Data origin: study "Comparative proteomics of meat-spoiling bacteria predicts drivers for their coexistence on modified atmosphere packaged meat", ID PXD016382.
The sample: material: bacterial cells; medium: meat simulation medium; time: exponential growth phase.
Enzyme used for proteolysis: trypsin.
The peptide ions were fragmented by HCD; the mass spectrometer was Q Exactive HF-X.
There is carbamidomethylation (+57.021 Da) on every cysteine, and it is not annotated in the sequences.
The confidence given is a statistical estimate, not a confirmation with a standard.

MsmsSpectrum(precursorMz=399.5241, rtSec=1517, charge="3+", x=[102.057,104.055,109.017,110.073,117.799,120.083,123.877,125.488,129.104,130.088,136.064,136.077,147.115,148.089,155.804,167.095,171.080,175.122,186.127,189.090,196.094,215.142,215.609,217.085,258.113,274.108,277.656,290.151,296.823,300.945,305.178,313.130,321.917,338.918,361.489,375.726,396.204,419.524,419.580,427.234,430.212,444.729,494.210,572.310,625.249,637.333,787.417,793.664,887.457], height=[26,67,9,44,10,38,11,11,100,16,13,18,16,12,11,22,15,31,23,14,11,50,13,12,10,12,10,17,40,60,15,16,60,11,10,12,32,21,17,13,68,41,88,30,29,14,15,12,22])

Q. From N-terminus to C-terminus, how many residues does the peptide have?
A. 11 residues in total.

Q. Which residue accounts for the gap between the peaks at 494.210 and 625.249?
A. The two peaks differ by 131.039; this matches methionine (M), residue mass 131.040.

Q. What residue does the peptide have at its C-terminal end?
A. R (arginine).

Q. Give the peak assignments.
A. 175.122 -> y1; 290.151 -> y2; 494.210 -> y4; 625.249 -> y5; 313.130 -> y5 2+; 186.127 -> b2; 572.310 -> b6; 430.212 -> y4-CH4SO; 277.656 -> b6-H2O 2+; 274.108 -> int(GSE); 102.057 -> E immonium; 104.055 -> M immonium

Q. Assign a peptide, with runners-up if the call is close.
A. GKIGSEMGM(+15.99)DR, 98%

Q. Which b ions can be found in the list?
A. b2 and b6.

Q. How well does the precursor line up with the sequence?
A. The expected m/z is 399.5181, making the error +15.0 ppm.

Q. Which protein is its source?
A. Uridylate kinase (pyrH, A0A1D2LKR8, Brochothrix thermosphacta), residues 60 to 70.